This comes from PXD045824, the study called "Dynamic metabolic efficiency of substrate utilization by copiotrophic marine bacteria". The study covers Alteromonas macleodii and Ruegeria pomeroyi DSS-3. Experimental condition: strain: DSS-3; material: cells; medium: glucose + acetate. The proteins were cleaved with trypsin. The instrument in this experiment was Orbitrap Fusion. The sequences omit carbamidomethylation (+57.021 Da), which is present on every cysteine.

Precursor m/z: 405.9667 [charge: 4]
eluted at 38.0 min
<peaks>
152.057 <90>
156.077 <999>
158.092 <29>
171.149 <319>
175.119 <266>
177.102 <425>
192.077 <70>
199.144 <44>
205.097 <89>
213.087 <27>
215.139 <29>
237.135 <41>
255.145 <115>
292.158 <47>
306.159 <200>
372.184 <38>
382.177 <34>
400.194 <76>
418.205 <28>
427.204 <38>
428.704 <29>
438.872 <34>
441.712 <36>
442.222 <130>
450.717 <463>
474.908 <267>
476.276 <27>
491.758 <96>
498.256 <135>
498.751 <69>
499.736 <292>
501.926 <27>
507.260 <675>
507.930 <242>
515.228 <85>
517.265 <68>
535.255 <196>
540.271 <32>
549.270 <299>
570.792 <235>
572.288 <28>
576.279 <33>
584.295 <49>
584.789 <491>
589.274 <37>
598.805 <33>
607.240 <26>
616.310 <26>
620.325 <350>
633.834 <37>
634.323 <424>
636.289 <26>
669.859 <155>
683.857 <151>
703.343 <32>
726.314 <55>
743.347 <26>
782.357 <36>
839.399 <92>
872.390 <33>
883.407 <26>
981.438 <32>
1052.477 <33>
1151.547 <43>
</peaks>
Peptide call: VVSSSRPRPDDAVVH
How sure: confident, 99%
Chemical formula: C68H113N23O23; Monoisotopic mass: 1619.8380 Da; Error: -0.2 ppm; Neutral mass: 1619.838 Da; Stretches of unproven order: S3-D11
Fragment matches: 156.077: y(1), 255.145: y(2), 474.908: y(13)+++, 507.930: y(14)+++, 199.144: b(2), 598.805: b(11)++, 634.323: b(12)++, 683.857: b(13)++, 237.135: y(2)-H2O, 616.310: y(11)-NH3++, 703.343: y(13)-NH3++, 171.149: a(2), 418.205: SSSR internal